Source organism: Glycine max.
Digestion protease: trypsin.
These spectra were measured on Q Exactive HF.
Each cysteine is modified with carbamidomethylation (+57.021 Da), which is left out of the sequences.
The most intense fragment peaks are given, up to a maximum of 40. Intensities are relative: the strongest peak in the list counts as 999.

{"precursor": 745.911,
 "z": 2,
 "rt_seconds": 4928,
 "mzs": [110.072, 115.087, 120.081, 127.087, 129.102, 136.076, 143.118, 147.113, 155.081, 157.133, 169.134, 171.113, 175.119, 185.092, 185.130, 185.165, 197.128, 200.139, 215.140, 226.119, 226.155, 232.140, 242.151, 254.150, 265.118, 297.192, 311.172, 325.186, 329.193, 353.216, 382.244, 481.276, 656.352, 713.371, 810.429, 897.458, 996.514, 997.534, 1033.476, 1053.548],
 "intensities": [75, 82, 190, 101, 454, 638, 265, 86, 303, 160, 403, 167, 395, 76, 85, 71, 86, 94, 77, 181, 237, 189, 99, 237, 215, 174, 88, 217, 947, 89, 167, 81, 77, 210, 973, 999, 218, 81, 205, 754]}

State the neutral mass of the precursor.
1489.807 Da. Working: subtract the proton mass 1.00728 from the m/z, then multiply by 2.

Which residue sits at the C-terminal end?
The residue is arginine (R).

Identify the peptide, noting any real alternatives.
* IAGPVGVSPGPMVPGR | 99%

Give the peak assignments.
[(897.458, "y9"), (810.429, "y8"), (329.193, "y3"), (1053.548, "y11"), (169.134, "internal PV-CO"), (175.119, "y1"), (155.081, "internal GP"), (254.150, "internal GPV"), (996.514, "y10"), (325.186, "internal AGPV"), (713.371, "y7"), (232.140, "y2"), (226.119, "internal AGP"), (157.133, "a2"), (127.087, "internal GP-CO"), (242.151, "b3"), (353.216, "internal PVGV"), (311.172, "internal GPVG"), (197.128, "internal PV"), (185.130, "b2"), (656.352, "y6"), (185.092, "internal SP")]

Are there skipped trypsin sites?
Missed sites: 0.

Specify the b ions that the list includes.
b2 and b3.

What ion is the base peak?
The m/z 897.458 peak is y9, meaning the last 9 residues (SPGPMVPGR), charge 1+.